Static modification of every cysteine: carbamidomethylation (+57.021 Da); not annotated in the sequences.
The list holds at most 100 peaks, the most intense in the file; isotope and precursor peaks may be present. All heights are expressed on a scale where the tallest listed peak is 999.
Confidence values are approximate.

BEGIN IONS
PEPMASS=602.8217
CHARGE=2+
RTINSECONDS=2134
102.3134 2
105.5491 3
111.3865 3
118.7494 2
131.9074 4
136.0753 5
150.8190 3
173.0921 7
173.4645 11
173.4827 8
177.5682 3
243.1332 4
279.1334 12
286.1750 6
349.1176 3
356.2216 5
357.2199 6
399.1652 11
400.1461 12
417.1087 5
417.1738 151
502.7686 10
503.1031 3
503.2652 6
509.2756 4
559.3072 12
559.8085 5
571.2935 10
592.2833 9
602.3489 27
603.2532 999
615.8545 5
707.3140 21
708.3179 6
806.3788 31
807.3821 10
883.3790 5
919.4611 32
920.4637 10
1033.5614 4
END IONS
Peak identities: 173.09 is b2, 286.18 is b3, 592.28 is y5, 707.31 is y6, 708.32 is y6 M+1, 806.38 is y7, 807.38 is y7 M+1, 919.46 is y8, 920.46 is y8 M+1
Sequences that fit:
* TAILVDACVSR, probability 0.99
PTMs: only the fixed ones | Mass error: +0.6 ppm | Cleavages seen: 5 of 10 | Neutral mass: 1203.629 Da | Order taken from the database: T1-A2, A7-R11

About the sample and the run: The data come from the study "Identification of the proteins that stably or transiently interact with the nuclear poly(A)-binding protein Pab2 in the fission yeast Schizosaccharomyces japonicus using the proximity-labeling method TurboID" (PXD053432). The sample derives from Schizosaccharomyces japonicus. Experimental condition: material: vegetative cells; genotype: Pab2-TurboID fusion; treatment: bait: Pab2-TurboID proximity labeling; extract: streptavidin enrichment of biotinylated proteins. Protein cleavage by trypsin. Setup: Orbitrap Fusion, HCD.